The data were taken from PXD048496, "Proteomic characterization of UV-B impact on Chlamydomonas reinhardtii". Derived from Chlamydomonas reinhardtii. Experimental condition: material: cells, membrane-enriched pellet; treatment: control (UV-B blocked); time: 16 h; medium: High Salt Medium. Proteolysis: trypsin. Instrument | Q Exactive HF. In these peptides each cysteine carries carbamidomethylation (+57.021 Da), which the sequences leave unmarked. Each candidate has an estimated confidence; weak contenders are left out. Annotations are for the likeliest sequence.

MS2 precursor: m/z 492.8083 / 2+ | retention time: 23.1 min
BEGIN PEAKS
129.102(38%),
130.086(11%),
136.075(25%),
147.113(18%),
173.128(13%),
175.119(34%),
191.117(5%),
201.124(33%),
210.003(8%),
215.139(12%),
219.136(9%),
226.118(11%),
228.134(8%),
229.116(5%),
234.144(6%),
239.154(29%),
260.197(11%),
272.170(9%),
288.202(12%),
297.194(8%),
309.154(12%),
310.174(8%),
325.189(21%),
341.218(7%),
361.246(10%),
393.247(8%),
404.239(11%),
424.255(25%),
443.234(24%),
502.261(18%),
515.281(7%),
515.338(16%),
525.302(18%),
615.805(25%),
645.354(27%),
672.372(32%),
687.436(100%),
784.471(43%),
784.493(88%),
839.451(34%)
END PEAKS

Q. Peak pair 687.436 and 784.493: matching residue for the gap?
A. A gap of 97.057 fits proline (P), residue mass 97.053.

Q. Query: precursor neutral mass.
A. 983.602 Da, found by subtracting 1.00728 from the m/z and multiplying the difference by 2.

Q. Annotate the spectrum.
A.
147.113 y1
260.197 y2
361.246 y3
687.436 y7
784.493 y8
201.124 b2
525.302 b6
129.102 y1-H2O
130.086 y1-NH3
173.128 a2
226.118 internal PGA
228.134 internal GAV
325.189 internal PGAV
424.255 internal PGAVV

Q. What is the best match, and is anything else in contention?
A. ISPGAVVTIK
Confidence: secure

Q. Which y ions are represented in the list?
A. y1, y2, y3, y7 and y8.